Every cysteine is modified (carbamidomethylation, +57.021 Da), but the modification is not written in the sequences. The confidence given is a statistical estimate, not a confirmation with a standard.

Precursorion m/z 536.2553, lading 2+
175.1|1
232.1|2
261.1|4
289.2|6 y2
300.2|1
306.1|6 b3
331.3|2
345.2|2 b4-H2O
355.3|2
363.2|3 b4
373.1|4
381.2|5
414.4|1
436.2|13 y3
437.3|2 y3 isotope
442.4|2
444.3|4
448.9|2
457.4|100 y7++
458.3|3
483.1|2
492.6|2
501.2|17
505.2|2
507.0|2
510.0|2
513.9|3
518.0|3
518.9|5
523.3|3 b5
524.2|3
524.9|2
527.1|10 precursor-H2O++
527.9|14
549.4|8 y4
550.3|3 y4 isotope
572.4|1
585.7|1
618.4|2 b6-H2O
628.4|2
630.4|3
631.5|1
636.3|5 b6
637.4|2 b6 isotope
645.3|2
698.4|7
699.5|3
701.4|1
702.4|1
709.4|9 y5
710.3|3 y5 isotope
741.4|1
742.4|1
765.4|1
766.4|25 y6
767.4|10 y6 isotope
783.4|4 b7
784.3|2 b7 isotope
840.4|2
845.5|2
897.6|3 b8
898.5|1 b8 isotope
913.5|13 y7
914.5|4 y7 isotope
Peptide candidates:
- SAFGCLFNR | high
PTMs: only the fixed ones; Chemical formula: C47H70N14O13S; Calculated mass: 1070.4967 Da; Precursor mass error: -0.7 ppm; Share of listed intensity explained: 66%; Backbone bonds with an ion: 7 of 8; Source protein: Uncharacterized protein (CHLRE_06g281050v5, A8J216); Position in protein: 250-258; Organism: Chlamydomonas reinhardtii; Measured neutral mass: 1070.496 Da; Residues whose order the peaks leave open: S1-A2

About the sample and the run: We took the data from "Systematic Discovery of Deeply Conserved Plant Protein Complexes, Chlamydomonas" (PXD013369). Taxon: Chlamydomonas reinhardtii. The sample: run type: fraction series; strain: UTEX 2337 (cell wall-less); material: whole cells; extract: nuclear extract (CelLytic PN kit); method: size exclusion fractionation (BioSep-SEC-s4000), Orbitrap Fusion; fraction: 27. The digestion used trypsin. Fragment masses are of low resolution, good to about 0.5 m/z.